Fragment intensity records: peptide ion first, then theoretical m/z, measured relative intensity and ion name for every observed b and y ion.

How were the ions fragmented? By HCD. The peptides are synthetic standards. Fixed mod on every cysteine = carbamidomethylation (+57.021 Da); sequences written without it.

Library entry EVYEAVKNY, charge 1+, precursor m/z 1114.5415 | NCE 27
229.118/700 b2 | 296.124/800 y2 |
392.182/1700 b3 | 424.219/7201 y3 |
521.224/2800 b4 | 523.287/2400 y4 |
592.261/9999 b5 | 594.325/1100 y5 |
691.330/4499 b6 | 723.367/700 y6 |
819.425/600 b7 | 886.430/1500 y7 |
933.468/3601 b8

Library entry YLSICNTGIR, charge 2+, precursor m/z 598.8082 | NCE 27
175.119/300 y1 | 277.155/3000 b2 |
345.224/300 y3 | 360.677/500 y6^2 |
364.187/1100 b3 | 417.219/300 y7^2 |
446.272/300 y4 | 460.735/500 y8^2 |
517.277/500 y9^2 | 560.315/900 y5 |
720.346/4099 y6 | 833.430/1700 y7 |
920.462/9999 y8 | 1033.546/500 y9

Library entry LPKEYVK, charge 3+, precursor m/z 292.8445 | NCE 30
147.113/9999 y1 | 211.144/300 b2 |
234.644/300 b4^2 | 246.181/4699 y2 |
333.695/1000 y5^2 | 382.221/4599 y6^2 |
409.245/5097 y3 | 538.287/6201 y4 |
666.382/9198 y5

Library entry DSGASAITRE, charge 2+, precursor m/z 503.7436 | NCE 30
148.060/300 y1 | 203.066/1700 b2 |
260.088/2400 b3 | 304.162/700 y2 |
331.125/1800 b4 | 338.685/1000 y6^2 |
405.209/2500 y3 | 418.157/500 b5 |
430.217/500 b9^2 | 489.194/300 b6 |
518.293/3798 y4 | 589.330/4399 y5 |
676.362/9999 y6 | 747.400/1700 y7 |
804.421/4199 y8

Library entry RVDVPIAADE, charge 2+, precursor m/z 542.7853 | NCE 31
148.060/9198 y1 | 263.087/9999 y2 |
284.166/3300 b5^2 | 334.124/1600 y3 |
340.708/800 b6^2 | 371.204/2199 b3 |
376.227/2600 b7^2 | 405.162/1200 y4 |
411.745/400 b8^2 | 470.272/6201 b4 |
615.298/1100 y6 | 680.409/9901 b6 |
751.446/8798 b7 | 822.483/7797 b8 |
937.510/4399 b9

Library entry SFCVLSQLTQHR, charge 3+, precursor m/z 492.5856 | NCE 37
175.119/3998 y1 | 235.108/1999 b2 |
312.178/2443 y2 | 395.138/1333 b3 |
435.233/1555 y7^2 | 440.236/2665 y3 |
491.775/1111 y8^2 | 541.284/7778 y4 |
621.325/222 y10^2 | 654.368/6219 y5 |
782.427/2888 y6 | 869.459/9999 y7 |
982.543/6664 y8 | 1081.611/222 y9

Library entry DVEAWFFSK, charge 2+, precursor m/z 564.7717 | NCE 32
147.113/1000 y1 | 215.103/7299 b2 |
234.145/3100 y2 | 344.145/2500 b3 |
357.684/300 y5^2 | 381.213/5497 y3 |
415.182/900 b4 | 528.282/5200 y4 |
601.262/100 b5 | 714.361/4499 y5 |
748.330/200 b6 | 785.398/5698 y6 |
914.441/9999 y7

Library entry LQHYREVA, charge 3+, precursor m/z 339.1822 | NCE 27
189.123/625 y2 | 190.108/625 b3^2 |
242.150/1875 b2 | 349.690/1459 b5^2 |
379.209/1250 b3 | 387.698/5209 y6^2 |
414.212/9999 b6^2 | 451.728/1042 y7^2 |
463.746/1459 b7^2 | 474.267/2707 y4 |
637.330/9999 y5 | 774.389/1042 y6 |
827.416/2084 b6

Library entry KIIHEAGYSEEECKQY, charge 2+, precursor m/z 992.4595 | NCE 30
182.081/100 y1 | 242.186/400 b2 |
310.140/1500 y2 | 355.270/1600 b3 |
438.235/1999 y3 | 492.329/2600 b4 |
564.788/300 b10^2 | 598.265/1999 y4 |
621.372/2600 b5 | 629.309/400 b11^2 |
692.409/1999 b6 | 693.830/800 b12^2 |
727.308/800 y5 | 749.430/800 b7 |
773.846/1200 b13^2 | 815.328/1800 y13^2 |
837.893/5600 b14^2 | 856.351/600 y6 |
871.870/2400 y14^2 | 901.923/9999 b15^2 |
912.494/2099 b8 | 928.412/500 y15^2 |
985.393/300 y7 | 999.526/800 b9 |
1072.425/1000 y8 | 1128.568/1000 b10 |
1257.611/1100 b11 | 1292.510/800 y10 |
1363.547/900 y11 | 1386.654/1700 b12 |
1492.590/300 y12 | 1546.684/500 b13

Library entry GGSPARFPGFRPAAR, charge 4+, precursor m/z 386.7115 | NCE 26
115.050/200 b2 | 175.119/100 y1 |
202.082/300 b3 | 291.168/200 y8^3 |
359.211/200 y6^2 | 387.722/400 y7^2 |
392.225/200 y10^3 | 414.246/300 y4 |
415.904/1999 y11^3 | 436.248/800 y8^2 |
448.255/9999 y12^3 | 477.265/2099 y13^3 |
496.272/400 y14^3 | 509.783/200 y9^2